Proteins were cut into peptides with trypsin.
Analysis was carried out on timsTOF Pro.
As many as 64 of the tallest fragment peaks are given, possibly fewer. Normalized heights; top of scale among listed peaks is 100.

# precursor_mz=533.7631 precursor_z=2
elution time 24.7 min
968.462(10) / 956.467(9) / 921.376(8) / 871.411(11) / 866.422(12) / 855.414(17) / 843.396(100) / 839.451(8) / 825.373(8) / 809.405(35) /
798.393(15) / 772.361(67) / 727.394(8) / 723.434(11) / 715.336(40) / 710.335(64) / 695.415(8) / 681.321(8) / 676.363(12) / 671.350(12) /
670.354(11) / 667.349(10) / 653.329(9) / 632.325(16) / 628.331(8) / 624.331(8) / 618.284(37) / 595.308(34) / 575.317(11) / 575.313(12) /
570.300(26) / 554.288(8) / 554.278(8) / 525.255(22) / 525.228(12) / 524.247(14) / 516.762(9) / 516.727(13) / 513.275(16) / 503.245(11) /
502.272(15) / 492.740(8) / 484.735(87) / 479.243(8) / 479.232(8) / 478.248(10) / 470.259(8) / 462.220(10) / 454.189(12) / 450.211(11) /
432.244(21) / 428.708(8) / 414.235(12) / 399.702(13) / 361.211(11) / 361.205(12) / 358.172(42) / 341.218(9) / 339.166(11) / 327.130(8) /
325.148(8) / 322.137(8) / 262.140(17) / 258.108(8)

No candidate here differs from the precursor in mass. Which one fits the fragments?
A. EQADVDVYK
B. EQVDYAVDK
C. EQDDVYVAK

B

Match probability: 0.90
Explained peaks: 258.108 -> b2, 262.140 -> y2, 339.166 -> b3-H2O, 361.211 -> y3, 414.235 -> y4-H2O, 432.244 -> y4, 454.189 -> b4-H2O, 595.308 -> y5, 710.335 -> y6, 809.405 -> y7